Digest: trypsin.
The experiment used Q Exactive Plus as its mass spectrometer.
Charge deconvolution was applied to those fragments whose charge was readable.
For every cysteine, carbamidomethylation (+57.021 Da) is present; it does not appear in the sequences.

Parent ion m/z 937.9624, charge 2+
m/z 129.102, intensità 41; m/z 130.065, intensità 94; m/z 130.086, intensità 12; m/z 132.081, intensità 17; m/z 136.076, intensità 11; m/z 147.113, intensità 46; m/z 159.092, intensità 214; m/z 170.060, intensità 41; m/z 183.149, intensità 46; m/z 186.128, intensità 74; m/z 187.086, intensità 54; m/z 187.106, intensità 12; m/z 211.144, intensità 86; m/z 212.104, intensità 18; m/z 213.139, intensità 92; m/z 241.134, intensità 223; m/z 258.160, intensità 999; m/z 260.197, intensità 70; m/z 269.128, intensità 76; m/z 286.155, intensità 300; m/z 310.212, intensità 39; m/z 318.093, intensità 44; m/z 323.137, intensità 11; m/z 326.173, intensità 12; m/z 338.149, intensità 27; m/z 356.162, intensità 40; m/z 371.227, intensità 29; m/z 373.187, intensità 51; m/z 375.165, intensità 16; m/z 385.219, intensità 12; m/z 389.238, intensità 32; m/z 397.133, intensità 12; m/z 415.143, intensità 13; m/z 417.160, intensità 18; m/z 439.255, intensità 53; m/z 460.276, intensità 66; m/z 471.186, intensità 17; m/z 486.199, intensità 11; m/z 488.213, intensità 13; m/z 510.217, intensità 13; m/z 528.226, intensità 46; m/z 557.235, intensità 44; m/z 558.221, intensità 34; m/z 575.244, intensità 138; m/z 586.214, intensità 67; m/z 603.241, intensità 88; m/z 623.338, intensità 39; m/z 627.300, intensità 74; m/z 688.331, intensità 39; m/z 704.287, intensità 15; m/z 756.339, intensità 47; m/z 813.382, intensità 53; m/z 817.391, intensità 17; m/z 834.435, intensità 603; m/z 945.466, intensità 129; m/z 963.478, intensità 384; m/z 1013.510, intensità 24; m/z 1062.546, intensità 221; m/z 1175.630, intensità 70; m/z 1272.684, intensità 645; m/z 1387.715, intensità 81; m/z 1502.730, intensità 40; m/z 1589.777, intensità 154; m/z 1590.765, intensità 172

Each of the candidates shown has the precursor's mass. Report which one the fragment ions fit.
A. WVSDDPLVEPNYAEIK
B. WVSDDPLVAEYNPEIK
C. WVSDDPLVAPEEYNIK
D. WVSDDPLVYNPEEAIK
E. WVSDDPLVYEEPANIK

Choose A, WVSDDPLVEPNYAEIK. The b and y ions that match come to 18 for A, 15 for B, 14 for C, 15 for D and 14 for E.

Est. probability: 99%
What each peak is:
129.102 y1-18
130.086 y1-17
136.076 imm Y
147.113 y1
159.092 imm W
183.149 internal-PL-28
187.106 internal-VS
211.144 internal-PL
212.104 internal-PN
258.160 a2
260.197 y2
286.155 b2
310.212 internal-PLV
318.093 internal-SDD
326.173 internal-DPL
371.227 y3-18
373.187 b3
375.165 internal-PNY
389.238 y3
415.143 internal-SDDP
417.160 internal-VSDD
439.255 internal-PLVE
460.276 y4
488.213 b4
575.244 a5
603.241 b5
623.338 y5
688.331 internal-PNYAEI
813.382 b7
834.435 y7
945.466 y8-18
963.478 y8
1062.546 y9
1175.630 y10
1272.684 y11
1387.715 y12
1502.730 y13
1589.777 y14